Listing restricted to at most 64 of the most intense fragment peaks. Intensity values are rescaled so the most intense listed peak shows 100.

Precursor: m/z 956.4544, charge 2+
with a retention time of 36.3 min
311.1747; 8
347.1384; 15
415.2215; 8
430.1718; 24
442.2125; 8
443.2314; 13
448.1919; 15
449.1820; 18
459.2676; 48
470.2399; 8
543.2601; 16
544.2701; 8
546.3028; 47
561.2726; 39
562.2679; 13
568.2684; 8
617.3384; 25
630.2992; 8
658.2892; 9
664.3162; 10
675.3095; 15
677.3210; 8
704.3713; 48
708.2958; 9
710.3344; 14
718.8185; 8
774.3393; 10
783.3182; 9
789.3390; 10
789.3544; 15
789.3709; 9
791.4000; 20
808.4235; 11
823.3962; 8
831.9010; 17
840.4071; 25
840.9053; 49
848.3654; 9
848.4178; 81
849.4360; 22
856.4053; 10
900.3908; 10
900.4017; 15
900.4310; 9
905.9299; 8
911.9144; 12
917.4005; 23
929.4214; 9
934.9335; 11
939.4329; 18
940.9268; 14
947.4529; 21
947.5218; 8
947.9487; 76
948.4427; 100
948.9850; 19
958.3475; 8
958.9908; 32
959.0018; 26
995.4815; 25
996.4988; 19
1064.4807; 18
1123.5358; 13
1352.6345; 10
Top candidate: TMNTLNNQFGSSASGLNR (prob. 99%)
Molecular formula: C77H126N26O29S
Monoisotopic mass: 1910.8905 Da
Precursor error: +2.0 ppm
Residues whose order the peaks leave open: G15-R18
Annotation:
- 347.1384: b(3)
- 430.1718: b(4)-H2O
- 448.1919: b(4)
- 459.2676: y(4)
- 543.2601: b(5)-H2O
- 546.3028: y(5)
- 561.2726: b(5)
- 562.2679: y(11) 2+
- 617.3384: y(6)
- 658.2892: b(6)-NH3
- 675.3095: b(6)
- 704.3713: y(7)
- 789.3544: b(7)
- 791.4000: y(8)
- 831.9010: y(16)-NH3 2+
- 840.4071: y(16) 2+
- 840.9053: y(16) 2+ 13C
- 848.4178: y(9)
- 900.3908: b(8)-NH3
- 905.9299: y(17) 2+
- 917.4005: b(8)
- 947.4529: parent-H2O 2+
- 947.9487: parent-NH3 2+
- 948.4427: parent-NH3 2+ 13C
- 995.4815: y(10)
- 1064.4807: b(9)
- 1123.5358: y(11)

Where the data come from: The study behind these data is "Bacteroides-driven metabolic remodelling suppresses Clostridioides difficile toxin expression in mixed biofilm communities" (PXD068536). Taxon: Phocaeicola dorei CL02T00C15. Conditions of this sample: strain: CL02T00C15; medium: SAB+ broth. Proteolysis: trypsin. MS/MS acquired on timsTOF Pro.